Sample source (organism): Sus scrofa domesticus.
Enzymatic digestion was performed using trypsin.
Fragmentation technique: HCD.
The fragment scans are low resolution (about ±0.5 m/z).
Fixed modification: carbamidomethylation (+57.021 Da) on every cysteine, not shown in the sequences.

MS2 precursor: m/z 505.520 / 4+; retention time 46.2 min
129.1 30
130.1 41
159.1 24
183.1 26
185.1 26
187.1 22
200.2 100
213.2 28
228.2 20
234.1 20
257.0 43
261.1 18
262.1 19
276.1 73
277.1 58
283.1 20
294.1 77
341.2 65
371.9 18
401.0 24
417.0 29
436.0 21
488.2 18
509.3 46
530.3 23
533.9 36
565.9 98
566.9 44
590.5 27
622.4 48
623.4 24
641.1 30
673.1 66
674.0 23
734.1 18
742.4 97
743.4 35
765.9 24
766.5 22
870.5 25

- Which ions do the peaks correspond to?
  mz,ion
530.3,y4
742.4,y6 +PD
870.5,y7 +K
436.0,y7^2
509.3,y8^2 +M(+15.99)
565.9,y9^2 +L
622.4,y10^2 +I
673.1,y11^2 +T
765.9,y12^2 +W
228.2,b2 +NL
200.2,a2
371.9,y6^2 or y9-H2O^3
159.1,Imm-W
743.4,y6 isotope

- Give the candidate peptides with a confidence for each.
  NLCTWTILM(+15.99)KPDQKVR
Confidence: confident, 99%
Could also be: n/a

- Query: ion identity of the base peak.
  Identity of m/z 200.2: a2 - the first 2 residues (NL), charge 1+, minus CO.

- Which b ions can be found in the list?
  b2.

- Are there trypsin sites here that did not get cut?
  n = 1; after K14.